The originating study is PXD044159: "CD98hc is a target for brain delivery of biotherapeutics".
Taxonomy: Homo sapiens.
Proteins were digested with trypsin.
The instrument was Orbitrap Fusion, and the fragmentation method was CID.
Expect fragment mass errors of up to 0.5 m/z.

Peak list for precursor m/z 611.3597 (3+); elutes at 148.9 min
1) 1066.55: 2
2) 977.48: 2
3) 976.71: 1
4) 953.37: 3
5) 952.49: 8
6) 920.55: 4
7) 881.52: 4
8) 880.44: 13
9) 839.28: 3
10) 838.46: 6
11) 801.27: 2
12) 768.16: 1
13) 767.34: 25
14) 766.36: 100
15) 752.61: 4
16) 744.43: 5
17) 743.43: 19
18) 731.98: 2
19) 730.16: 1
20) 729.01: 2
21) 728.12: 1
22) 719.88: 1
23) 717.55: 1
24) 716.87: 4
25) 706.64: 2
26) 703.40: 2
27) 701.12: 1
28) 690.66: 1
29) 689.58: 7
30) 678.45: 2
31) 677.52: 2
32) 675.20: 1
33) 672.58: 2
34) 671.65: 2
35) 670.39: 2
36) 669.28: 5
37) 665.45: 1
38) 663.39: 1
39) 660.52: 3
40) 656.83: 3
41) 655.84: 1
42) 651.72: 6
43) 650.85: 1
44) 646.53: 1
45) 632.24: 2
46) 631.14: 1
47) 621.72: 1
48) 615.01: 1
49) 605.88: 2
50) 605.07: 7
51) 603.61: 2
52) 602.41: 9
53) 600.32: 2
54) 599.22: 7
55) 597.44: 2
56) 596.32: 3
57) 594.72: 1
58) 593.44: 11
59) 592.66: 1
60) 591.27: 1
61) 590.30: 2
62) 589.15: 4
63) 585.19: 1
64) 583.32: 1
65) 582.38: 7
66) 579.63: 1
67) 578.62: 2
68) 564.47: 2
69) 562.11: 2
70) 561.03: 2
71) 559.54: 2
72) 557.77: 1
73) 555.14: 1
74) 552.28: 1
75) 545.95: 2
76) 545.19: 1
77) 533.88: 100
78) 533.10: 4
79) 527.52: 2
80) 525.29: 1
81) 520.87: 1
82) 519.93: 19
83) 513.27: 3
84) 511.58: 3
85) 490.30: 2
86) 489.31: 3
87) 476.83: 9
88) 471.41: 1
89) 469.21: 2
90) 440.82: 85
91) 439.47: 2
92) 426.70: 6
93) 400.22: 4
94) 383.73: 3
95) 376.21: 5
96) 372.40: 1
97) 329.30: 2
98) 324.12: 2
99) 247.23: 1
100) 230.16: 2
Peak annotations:
400.22,y4
513.27,y5
669.28,y7
766.36,y8
383.73,y8(2+)
952.49,y9
476.83,y9(2+)
752.61,y14(2+)
596.32,b4
743.43,b5
880.44,b6
440.82,b6(2+)
1066.55,b7
533.88,b7(2+)
582.38,b8(2+)
660.52,b10(2+)
716.87,b11(2+)
670.39,y7+i
744.43,b5+i
767.34,y8+i
881.52,b6+i
953.37,y9+i
Best match: [TMT6plex]-VPGIFHWPGVLPAGR
Estimated confidence: 90%
Elemental formula: C86[13C]4H135N22[15N]O18 | Calculated monoisotopic mass: 1831.0460 Da | Precursor error: +6.1 ppm | Matched intensity: 67% | Backbone bonds with an ion: 8 of 14 | From protein: Arylsulfatase D (ARSD, P51689) | Precursor neutral mass: 1831.057 Da | Order not fixed by the main ion series: P2-I4, G9-V10, P12-R15